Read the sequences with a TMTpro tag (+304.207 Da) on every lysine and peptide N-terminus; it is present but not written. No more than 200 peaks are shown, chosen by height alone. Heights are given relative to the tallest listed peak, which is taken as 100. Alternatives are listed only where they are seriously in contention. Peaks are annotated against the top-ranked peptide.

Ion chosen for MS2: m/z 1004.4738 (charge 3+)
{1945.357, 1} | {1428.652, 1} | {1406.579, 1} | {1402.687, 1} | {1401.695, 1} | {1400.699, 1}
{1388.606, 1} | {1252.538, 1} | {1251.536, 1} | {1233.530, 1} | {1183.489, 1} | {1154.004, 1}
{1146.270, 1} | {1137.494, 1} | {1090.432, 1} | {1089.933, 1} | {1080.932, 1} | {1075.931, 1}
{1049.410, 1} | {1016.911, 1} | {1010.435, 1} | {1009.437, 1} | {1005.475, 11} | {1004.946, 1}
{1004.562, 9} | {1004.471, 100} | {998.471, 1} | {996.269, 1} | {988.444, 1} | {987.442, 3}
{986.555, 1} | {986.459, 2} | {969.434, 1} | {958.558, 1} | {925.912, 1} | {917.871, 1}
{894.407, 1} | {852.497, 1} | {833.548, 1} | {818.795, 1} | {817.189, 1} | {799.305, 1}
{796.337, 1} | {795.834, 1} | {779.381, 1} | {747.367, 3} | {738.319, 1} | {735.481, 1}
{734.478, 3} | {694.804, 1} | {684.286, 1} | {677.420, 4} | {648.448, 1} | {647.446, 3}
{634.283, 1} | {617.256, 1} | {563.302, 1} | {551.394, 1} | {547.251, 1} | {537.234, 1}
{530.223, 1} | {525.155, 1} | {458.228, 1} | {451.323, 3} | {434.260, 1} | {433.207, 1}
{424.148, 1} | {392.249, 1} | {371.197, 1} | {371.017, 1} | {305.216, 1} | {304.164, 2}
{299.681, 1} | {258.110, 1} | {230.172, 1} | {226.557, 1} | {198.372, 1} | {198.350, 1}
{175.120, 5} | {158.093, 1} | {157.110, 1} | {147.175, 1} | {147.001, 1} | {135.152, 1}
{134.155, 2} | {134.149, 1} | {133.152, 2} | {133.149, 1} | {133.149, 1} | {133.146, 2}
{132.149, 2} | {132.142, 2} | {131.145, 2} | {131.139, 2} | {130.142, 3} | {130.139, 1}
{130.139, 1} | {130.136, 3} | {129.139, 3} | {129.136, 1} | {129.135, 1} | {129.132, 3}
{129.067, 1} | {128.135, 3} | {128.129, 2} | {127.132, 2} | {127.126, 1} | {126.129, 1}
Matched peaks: y1 at 451.323, y3 at 647.446, y4 at 734.478, y5 at 833.548, b1 at 434.260, b2 at 563.302, b4 at 779.381, b5 at 894.407, b6 at 1009.437, b7 at 1137.494, b8 at 1251.536, b9 at 1388.606, b9^2 at 694.804, b10^2 at 738.319, b11^2 at 795.834, b13^2 at 917.871, b16^2 at 1089.933, b8-H2O at 1233.530, b15-NH3^2 at 1016.911, b16-H2O^2 at 1080.932, precursor-H2O^3 at 998.471, precursor^3 at 1004.471, cleaved tag at 305.216, reporter ion at 126.129, reporter ion at 127.126, reporter ion at 127.132, reporter ion at 128.129, reporter ion at 128.135, reporter ion at 129.132, reporter ion at 129.135, reporter ion at 129.136, reporter ion at 129.139, reporter ion at 130.136, reporter ion at 130.139, reporter ion at 130.139, reporter ion at 130.142, reporter ion at 131.139, reporter ion at 131.145, reporter ion at 132.142, reporter ion at 132.149, reporter ion at 133.146, reporter ion at 133.149, reporter ion at 133.149, reporter ion at 133.152, reporter ion at 134.149, reporter ion at 134.155, reporter ion at 135.152, y3 13C at 648.448, y4 13C at 735.481, b11^2 13C at 796.337, b6 13C at 1010.435, b16^2 13C at 1090.432, b8 13C at 1252.538
Ranking:
- EESEDDQNHSDEDNTEVSPVK - 99%
Formula: C110[13C]14H193N29[15N]4O53 | Calculated monoisotopic mass: 3010.3773 Da | Species: Mus musculus | Residues whose order the peaks leave open: S3-E4, E12-D13, N14-E16, P19-V20

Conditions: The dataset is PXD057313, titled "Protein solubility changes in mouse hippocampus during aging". The sample was prepared from Mus musculus. Sample details: run type: fraction series; material: hippocampus; fraction: 10. Digestion of the proteins employed trypsin. Instrument and fragmentation method: Orbitrap Exploris 480, HCD.